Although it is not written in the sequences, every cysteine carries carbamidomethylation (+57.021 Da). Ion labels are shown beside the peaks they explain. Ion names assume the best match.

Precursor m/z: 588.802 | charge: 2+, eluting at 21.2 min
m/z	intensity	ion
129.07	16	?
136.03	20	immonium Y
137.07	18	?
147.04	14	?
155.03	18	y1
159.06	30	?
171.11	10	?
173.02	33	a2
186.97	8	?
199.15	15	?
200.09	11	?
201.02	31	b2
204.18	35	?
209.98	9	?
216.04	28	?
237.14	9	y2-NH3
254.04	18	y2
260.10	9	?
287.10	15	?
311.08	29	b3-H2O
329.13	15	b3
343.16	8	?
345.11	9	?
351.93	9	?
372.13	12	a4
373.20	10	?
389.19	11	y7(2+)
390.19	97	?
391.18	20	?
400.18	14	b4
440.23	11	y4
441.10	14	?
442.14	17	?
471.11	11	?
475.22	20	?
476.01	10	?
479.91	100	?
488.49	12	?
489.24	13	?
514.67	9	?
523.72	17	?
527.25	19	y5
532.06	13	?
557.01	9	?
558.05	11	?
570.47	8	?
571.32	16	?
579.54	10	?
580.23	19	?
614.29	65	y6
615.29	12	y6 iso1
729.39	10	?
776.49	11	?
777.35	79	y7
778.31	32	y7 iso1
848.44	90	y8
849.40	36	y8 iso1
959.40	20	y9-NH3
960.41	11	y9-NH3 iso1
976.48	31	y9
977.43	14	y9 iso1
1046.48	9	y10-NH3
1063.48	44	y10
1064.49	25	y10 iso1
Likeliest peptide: ISQAYSSGEVK[+8.0142]
Confidence: near certain, 99%
Other candidates: nothing close
Modifications: a heavy SILAC label on K11
Elemental formula: C44[13C]6H81N11[15N]2O19
Calculated monoisotopic mass: 1175.5914 Da
Bond coverage: 9 of 10
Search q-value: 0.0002
Protein: Glutathione S-transferase 1 (GTT1, P40582)
Observed mass: 1175.589 Da
Stretches of unproven order: G8-E9

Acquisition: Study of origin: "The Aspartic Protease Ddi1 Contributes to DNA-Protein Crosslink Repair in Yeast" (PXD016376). The sample material stems from Saccharomyces cerevisiae. The digesting enzyme was trypsin. Acquisition details: instrument Orbitrap Fusion, fragmentation HCD. MS2 resolution: low (0.5 m/z tolerance).